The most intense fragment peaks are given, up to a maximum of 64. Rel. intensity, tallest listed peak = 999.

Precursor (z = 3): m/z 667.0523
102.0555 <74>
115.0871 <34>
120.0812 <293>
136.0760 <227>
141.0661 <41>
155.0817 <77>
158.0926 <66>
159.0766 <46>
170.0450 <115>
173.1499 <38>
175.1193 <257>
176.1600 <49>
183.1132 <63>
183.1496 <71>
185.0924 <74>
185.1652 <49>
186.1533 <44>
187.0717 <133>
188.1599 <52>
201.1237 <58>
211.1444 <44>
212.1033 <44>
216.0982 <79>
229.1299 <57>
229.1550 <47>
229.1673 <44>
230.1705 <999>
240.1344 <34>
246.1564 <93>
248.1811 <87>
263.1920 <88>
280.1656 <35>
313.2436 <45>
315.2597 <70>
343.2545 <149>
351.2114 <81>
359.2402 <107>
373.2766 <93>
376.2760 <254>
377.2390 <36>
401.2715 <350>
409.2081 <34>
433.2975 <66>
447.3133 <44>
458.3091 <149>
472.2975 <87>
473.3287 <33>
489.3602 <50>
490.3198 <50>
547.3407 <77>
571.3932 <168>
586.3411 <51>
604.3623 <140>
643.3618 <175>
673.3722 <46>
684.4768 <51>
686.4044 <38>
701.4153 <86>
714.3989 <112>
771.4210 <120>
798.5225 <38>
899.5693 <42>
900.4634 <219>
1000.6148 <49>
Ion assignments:
  175.1193 y_1 +R
  246.1564 y_2 +A
  359.2402 y_3 +L
  458.3091 y_4 +V
  571.3932 y_5 +L
  684.4768 y_6 +L
  798.5225 y_7 +N
  899.5693 y_8 +T
  1000.6148 y_9 +T
  343.2545 b_1 +[+229.1629]-I
  472.2975 b_2 +E
  586.3411 b_3 +N
  643.3618 b_4 +G
  714.3989 b_5 +A
  771.4210 b_6 +G
  900.4634 b_7 +E
  158.0926 y_1-NH3
  229.1299 y_2-NH3
  315.2597 a_1
  686.4044 a_5
  102.0555 immonium E
  230.1705 whole tag
Possible sequences:
1) [+229.1629]-IENGAGEVTTNLLVLAR (0.99)
PTMs: a TMT 6/10/11-plex tag on the N-terminus; Chemical formula: C84[13C]4H152N23[15N]O28; Precursor error: +1.9 ppm; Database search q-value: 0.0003; Precursor neutral mass: 1998.135 Da

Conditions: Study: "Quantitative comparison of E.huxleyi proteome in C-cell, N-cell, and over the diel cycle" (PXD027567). Organism of origin: Emiliania huxleyi. The proteins had been digested by trypsin. Mass spectrometer: Q Exactive HF. Fragmentation method: HCD.